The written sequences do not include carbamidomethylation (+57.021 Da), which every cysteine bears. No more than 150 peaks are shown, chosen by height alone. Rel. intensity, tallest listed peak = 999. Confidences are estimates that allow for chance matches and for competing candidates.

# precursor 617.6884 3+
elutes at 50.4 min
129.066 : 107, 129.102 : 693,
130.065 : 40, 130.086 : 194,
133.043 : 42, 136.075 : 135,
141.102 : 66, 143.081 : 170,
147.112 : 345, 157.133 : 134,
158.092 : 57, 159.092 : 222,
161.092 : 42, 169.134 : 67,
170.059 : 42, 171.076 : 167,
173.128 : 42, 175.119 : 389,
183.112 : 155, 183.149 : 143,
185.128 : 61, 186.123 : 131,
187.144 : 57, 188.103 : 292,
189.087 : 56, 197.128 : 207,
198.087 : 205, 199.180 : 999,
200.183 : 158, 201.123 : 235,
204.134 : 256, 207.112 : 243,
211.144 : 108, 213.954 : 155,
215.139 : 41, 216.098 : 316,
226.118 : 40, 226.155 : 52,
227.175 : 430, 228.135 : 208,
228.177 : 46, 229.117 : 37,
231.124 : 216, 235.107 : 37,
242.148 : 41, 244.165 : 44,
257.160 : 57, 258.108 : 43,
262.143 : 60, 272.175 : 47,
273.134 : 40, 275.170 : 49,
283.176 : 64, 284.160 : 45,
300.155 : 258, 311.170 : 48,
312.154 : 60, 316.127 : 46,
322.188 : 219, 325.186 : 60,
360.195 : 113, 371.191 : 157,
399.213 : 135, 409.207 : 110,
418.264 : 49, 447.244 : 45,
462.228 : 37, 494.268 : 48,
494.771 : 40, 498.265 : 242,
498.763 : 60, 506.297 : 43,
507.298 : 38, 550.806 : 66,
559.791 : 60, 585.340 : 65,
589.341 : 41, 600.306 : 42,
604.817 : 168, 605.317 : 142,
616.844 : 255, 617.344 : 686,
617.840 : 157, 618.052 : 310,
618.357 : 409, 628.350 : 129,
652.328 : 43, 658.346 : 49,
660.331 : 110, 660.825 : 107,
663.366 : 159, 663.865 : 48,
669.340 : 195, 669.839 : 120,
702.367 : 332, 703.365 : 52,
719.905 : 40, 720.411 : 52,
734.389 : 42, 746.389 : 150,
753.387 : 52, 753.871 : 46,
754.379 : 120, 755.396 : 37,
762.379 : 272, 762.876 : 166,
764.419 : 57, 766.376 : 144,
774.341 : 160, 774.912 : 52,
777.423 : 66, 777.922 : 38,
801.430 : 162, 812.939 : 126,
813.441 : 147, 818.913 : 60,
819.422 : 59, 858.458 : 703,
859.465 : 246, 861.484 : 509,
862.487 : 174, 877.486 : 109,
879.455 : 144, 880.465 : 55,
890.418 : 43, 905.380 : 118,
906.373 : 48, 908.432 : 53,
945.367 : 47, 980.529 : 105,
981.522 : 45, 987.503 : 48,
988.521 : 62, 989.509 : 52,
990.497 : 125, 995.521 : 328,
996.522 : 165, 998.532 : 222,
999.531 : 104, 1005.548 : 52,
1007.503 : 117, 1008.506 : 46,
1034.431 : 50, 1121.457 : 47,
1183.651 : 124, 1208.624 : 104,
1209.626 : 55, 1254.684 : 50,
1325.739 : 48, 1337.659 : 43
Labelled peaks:
y1-H2O 129.10
y1-NH3 130.09
y1 147.11
y2-H2O 186.12
a2 199.18
a2 13C 200.18
y4-NH3++ 201.12
y2 204.13
b2 227.18
b2 13C 228.18
internal-AGK 257.16
internal-LAD 300.16
internal-ADIA 371.19
y4 418.26
y13++ 663.37
y13++ 13C 663.87
y14++ 719.91
y14++ 13C 720.41
y7 764.42
y15++ 777.42
y15++ 13C 777.92
y16++ 812.94
y16++ 13C 813.44
y8 861.48
y8 13C 862.49
y9-H2O 980.53
y9 998.53
y9 13C 999.53
y11 1183.65
y12 1254.68
y13 1325.74
Putative peptide: ILADIAAGKHPFAQTLGK - very strong, 99%
PTMs: none
Theoretical neutral mass: 1850.0414 Da
Precursor mass error: +1.1 ppm
Bonds covered: 12 of 17
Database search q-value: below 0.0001
Order taken from the database: G8-K9, F12-Q14, T15-L16
Probably mixed in: NTLWEGGVHGVGFVHSR (3+, m/z 617.98): y1 175.12, b2 216.10, y6 702.37, y7 801.43, y8 858.46, y12 1208.62, y13 1337.66

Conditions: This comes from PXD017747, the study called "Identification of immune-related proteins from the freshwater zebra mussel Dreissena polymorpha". The biological source of the sample is Dreissena polymorpha. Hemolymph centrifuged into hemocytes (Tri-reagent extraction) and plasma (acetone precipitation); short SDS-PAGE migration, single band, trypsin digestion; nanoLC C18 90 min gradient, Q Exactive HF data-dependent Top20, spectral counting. Digested with trypsin. Spectrometer: Q Exactive HF.